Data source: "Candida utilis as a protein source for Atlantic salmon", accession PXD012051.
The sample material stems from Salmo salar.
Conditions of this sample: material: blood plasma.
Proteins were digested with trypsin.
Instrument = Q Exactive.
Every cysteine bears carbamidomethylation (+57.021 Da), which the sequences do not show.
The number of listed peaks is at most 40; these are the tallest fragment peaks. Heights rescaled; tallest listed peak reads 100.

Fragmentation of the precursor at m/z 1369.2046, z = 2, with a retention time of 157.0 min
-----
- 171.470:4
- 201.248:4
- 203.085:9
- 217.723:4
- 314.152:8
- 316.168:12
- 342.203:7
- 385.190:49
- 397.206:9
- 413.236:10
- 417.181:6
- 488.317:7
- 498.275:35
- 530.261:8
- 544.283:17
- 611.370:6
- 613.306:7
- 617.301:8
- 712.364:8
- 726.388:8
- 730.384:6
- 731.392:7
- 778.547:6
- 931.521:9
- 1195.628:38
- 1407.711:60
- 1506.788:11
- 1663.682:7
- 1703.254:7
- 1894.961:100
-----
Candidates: {"MAILDVSLPSGFVPDYTSLNELLSR": "90%"}
PTMs: none | Calculated monoisotopic mass: 2736.4044 Da | Intensity explained: 64% | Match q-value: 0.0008 | Precursor neutral mass: 2736.395 Da | Stretches of unproven order: M1-A2, L4-D5, V6-S7, P9-F12, P14-D15, Y16-T17, S18-L19, N20-E21, L22-R25
Identified fragments: [(203.085, "b2"), (316.168, "b3"), (342.203, "int. ILD"), (413.236, "int. AILD"), (488.317, "y4"), (544.283, "b5"), (712.364, "b7-H2O"), (730.384, "b7"), (731.392, "y6"), (931.521, "y8"), (1195.628, "y10"), (1407.711, "y12"), (1506.788, "y13"), (1894.961, "y17")]